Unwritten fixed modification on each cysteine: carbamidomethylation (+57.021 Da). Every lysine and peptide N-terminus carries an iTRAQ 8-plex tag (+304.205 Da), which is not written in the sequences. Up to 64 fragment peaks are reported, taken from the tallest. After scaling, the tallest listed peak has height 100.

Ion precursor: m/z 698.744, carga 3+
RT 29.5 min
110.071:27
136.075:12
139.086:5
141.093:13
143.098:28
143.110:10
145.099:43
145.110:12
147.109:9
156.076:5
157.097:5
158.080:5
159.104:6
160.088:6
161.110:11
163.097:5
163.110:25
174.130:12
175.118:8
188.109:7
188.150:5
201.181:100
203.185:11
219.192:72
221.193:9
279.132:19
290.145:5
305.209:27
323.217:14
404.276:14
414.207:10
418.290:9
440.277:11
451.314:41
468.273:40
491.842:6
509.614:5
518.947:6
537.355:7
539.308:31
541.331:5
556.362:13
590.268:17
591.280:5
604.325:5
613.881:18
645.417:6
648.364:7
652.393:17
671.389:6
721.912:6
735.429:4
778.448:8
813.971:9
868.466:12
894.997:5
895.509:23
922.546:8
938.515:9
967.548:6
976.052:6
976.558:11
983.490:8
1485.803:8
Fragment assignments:
136.075: immonium Y
305.209: cleaved tag
440.277: a1+
451.314: y1+
468.273: b1+
491.842: y3++
539.308: b2+
556.362: y4++
613.881: y5++
652.393: b3+
671.389: y6++
721.912: y7++
735.429: b4-H2O+
778.448: y8++
813.971: y9++
868.466: b5+
983.490: b6+
Plausible peptides:
* YALTN(deam)DEVKK: 99%
Formula: C73[13C]21H156N21[15N]3O28 | Intensity explained: 30% | Cleavages seen: 8 of 9 | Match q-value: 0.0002 | Species: Penaeus vannamei | Precursor neutral mass: 2093.210 Da

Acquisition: Organism of origin: Penaeus vannamei. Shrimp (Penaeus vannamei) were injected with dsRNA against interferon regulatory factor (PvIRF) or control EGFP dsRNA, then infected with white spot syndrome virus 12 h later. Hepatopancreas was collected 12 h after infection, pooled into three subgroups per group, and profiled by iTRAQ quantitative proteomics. Sample conditions: material: hepatopancreas; treatment: white spot syndrome virus infection; time: 12 h post infection. Enzymatic digestion was performed using trypsin. MS used: Q Exactive HF.